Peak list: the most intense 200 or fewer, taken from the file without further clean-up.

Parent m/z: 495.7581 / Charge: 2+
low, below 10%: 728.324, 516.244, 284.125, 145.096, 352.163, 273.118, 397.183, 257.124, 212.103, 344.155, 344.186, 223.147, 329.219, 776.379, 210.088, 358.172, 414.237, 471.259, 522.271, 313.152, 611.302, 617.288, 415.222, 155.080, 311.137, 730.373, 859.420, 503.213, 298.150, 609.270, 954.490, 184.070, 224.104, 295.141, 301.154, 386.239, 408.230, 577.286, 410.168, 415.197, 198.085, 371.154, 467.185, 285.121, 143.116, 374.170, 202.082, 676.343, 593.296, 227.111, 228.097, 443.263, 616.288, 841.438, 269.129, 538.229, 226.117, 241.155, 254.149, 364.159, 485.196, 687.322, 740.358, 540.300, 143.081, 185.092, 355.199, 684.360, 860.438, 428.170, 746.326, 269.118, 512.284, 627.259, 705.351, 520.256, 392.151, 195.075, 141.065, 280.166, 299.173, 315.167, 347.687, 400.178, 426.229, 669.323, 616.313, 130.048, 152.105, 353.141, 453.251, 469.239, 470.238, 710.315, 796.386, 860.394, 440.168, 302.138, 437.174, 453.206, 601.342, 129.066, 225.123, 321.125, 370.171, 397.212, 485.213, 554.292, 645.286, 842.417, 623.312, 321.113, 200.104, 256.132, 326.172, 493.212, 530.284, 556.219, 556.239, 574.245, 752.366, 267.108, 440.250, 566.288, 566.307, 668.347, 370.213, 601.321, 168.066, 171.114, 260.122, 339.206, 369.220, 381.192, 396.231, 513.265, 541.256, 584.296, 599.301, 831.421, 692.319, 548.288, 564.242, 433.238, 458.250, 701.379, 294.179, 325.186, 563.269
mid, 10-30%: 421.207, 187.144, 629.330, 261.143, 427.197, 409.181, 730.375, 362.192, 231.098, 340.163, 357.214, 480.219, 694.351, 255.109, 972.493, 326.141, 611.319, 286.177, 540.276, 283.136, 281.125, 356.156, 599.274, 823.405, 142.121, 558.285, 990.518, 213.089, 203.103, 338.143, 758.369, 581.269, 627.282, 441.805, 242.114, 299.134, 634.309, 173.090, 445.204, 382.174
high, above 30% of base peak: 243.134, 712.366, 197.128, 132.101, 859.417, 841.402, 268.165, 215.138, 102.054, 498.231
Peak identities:
132.101: y1+ +L
261.143: y2+ +E
362.192: y3+ +T
520.256: y5+ +SA
577.286: y6+ +G
634.309: y7+ +G
705.351: y8+ +A
776.379: y9+ +A
215.138: b2+ +IT
286.177: b3+ +A
357.214: b4+ +A
414.237: b5+ +G
471.259: b6+ +G
558.285: b7+ +S
629.330: b8+ +A
730.373: b9+ +T
859.417: b10+ +E
243.134: y2-H2O+
344.186: y3-H2O+
415.222: y4-H2O+
616.288: y7-H2O+
687.322: y8-H2O+
758.369: y9-H2O+
197.128: b2-H2O+
268.165: b3-H2O+
339.206: b4-H2O+
396.231: b5-H2O+
453.251: b6-H2O+
540.276: b7-H2O+
611.319: b8-H2O+
712.366: b9-H2O+
841.402: b10-H2O+
187.144: a2+
329.219: a4+
386.239: a5+
443.263: a6+
831.421: a10+
129.066: int AG
143.081: int AA
145.096: int TA-CO
173.090: int TA
184.070: int GGS-H2O
200.104: int AAG
202.082: int GGS
203.103: int TE-CO
213.089: int TE-H2O
231.098: int TE
242.114: int SAT-H2O
257.124: int AAGG
260.122: int SAT
273.118: int AGGS
284.125: int ATE-H2O
302.138: int ATE
102.054: imm(E)
Rank 1: ITAAGGSATEL
Conf.: 0.99
Calculated mass: 989.5029 Da | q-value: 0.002 | Taxon: Mycobacterium tuberculosis | Measured neutral mass: 989.502 Da | Residues the ladder does not order: I1-T2

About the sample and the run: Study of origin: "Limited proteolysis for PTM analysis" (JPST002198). The protease used was trypsin. Instrument used: TripleTOF 5600.